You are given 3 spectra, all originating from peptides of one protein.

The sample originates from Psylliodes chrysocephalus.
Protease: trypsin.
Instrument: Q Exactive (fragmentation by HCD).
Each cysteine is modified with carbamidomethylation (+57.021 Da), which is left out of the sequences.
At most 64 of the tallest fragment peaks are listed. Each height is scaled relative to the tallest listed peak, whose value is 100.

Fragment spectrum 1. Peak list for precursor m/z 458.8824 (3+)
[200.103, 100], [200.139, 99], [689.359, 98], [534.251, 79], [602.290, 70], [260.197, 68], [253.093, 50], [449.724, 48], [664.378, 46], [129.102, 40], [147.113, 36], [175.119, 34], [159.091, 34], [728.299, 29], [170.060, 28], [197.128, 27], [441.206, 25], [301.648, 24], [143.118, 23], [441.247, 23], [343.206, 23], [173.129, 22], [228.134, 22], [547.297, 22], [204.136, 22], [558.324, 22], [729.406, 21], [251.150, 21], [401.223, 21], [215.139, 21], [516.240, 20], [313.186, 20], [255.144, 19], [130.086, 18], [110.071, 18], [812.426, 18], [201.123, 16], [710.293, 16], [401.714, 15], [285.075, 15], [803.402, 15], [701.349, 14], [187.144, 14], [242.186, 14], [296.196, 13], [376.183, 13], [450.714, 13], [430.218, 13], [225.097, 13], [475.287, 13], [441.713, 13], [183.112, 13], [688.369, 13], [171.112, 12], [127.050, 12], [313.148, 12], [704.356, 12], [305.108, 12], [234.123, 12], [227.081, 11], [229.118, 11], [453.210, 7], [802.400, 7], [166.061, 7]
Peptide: LHDSMSGLGTNDK - 0.99
Peak identities: 534.251 = y5, 129.102 = y1-H2O, 147.113 = y1, 728.299 = b7, 251.150 = b2, 516.240 = y5-H2O, 130.086 = y1-NH3, 110.071 = immonium H, 710.293 = b7-H2O, 376.183 = y3, 704.356 = y7, 453.210 = b4

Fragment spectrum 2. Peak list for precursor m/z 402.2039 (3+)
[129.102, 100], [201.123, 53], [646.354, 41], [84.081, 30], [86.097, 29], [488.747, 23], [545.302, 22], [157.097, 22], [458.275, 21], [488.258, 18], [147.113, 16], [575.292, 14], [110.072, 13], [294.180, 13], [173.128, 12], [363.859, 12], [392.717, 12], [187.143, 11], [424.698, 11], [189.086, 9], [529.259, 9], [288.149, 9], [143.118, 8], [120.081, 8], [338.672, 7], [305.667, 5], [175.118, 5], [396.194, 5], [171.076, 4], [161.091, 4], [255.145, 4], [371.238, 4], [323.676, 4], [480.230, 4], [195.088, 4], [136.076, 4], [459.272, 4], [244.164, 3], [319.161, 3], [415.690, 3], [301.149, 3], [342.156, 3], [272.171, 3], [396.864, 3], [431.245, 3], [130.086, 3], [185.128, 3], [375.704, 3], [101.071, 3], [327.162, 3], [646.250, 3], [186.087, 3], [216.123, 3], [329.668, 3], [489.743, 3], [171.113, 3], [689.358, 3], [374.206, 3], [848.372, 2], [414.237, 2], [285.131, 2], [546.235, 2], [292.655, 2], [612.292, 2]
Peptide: DLKGDTSGHFK - 0.99
Peak identities: 129.102 = y1-H2O, 201.123 = a2, 84.081 = immonium K-NH3, 86.097 = immonium L/I, 488.747 = y9^2+, 488.258 = y4, 147.113 = y1, 575.292 = y5, 110.072 = immonium H, 294.180 = y2, 363.859 = y10^3+, 424.698 = y8^2+, 529.259 = b5, 288.149 = y5^2+, 120.081 = immonium F, 338.672 = y6^2+, 396.194 = y7^2+, 480.230 = y9-NH3^2+, 415.690 = y8-H2O^2+, 301.149 = int(KGD), 342.156 = int(GHF), 431.245 = y3, 130.086 = y1-NH3, 216.123 = y3^2+, 329.668 = y6-H2O^2+, 414.237 = b4, 612.292 = b6-H2O

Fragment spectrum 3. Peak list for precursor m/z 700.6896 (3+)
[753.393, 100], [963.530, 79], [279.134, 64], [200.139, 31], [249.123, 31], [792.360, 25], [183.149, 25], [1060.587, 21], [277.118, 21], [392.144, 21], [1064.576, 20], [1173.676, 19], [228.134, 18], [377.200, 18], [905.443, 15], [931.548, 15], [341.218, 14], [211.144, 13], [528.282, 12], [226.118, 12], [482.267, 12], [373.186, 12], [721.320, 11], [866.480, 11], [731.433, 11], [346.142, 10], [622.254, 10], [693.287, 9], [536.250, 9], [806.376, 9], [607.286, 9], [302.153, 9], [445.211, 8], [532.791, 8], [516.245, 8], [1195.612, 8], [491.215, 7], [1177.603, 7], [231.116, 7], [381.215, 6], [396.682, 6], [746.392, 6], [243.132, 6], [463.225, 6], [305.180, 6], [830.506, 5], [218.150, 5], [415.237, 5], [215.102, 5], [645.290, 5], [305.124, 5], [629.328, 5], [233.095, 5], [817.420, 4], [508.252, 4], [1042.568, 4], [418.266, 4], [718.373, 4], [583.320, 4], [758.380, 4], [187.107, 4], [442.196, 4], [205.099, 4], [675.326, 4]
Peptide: FEDVMVALMTPLPQFYAK - 0.99
Peak identities: 753.393 = y6, 963.530 = y8, 200.139 = y2-H2O, 249.123 = a2, 792.360 = b7, 183.149 = int(PL-CO), 277.118 = b2, 392.144 = b3, 1064.576 = y9, 377.200 = y6^2+, 905.443 = b8, 211.144 = int(PL), 528.282 = y4, 226.118 = int(PQ), 482.267 = y8^2+, 373.186 = int(PQF), 721.320 = b6, 866.480 = y7, 346.142 = int(DVM), 622.254 = b5, 536.250 = int(PQFY), 607.286 = int(PQFYA), 302.153 = int(MVA), 445.211 = int(DVMV), 532.791 = y9^2+, 1195.612 = y10, 491.215 = b4, 1177.603 = y10-H2O, 231.116 = int(VM), 381.215 = y3, 746.392 = int(PLPQFY), 218.150 = y2, 415.237 = int(MVAL), 215.102 = int(DV), 233.095 = int(MT), 583.320 = int(PLPQF), 187.107 = int(DV-CO), 205.099 = int(MT-CO)

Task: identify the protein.
Annexin (PSYICH_LOCUS8750, A0A9P0GAD9).

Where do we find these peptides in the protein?
FEDVMVALMTPLPQFYAK (83-100), DLKGDTSGHFK (146-156), LHDSMSGLGTNDK (261-273).

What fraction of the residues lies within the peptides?
The peptides cover 42 of the 325 residues, i.e. 13%.